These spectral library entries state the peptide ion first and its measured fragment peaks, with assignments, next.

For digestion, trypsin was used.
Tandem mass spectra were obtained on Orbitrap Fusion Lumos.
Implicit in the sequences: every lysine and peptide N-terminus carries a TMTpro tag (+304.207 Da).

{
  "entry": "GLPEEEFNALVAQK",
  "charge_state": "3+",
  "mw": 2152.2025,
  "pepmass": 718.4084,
  "mz": [120.081, 213.160, 226.822, 227.103, 230.169, 259.092, 259.107, 262.118, 281.681, 290.194, 299.171, 305.214, 316.129, 325.712, 333.156, 351.213, 356.145, 362.235, 373.150, 388.288, 391.161, 415.733, 447.326, 451.320, 475.320, 480.253, 485.187, 553.787, 561.367, 562.352, 578.379, 579.378, 588.299, 591.241, 610.808, 633.388, 637.323, 646.328, 649.413, 650.416, 680.359, 690.483, 700.406, 701.416, 728.285, 732.455, 746.297, 748.481, 749.484, 802.463, 817.340, 829.461, 830.458, 862.566, 931.504, 933.606, 941.487, 958.501, 959.500, 1078.571, 1088.563, 1106.568, 1220.611, 1291.645],
  "abundance": [215, 20, 211, 20, 26, 68, 22, 144, 28, 22, 28, 59, 15, 18, 49, 40, 77, 43, 31, 77, 45, 242, 53, 406, 608, 325, 96, 109, 38, 96, 21, 311, 20, 17, 46, 143, 61, 999, 34, 709, 39, 39, 15, 326, 17, 37, 49, 21, 353, 27, 27, 19, 358, 87, 42, 29, 56, 40, 708, 20, 14, 90, 64, 84],
  "assignment": ["immonium F", "int LV", "", "int PE", "", "int EE", "", "int FN", "y2-17^2+", "y2^2+", "int NAL", "tag ion", "", "y3^2+", "int FNA", "", "int PEE", "b1", "int EFN-18", "", "int EFN", "", "a2", "y1", "b2", "", "int PEEE", "", "y2-18", "y2-17", "", "y2", "", "", "", "y3-17", "", "", "", "y3", "", "", "", "b4", "", "y4-17", "int PEEEFN", "", "y4", "a5", "", "", "b5", "y5", "a6", "y6", "b6-18", "", "b6", "a7", "b7-18", "b7", "b8", "b9"]
}
Est. probability: 99%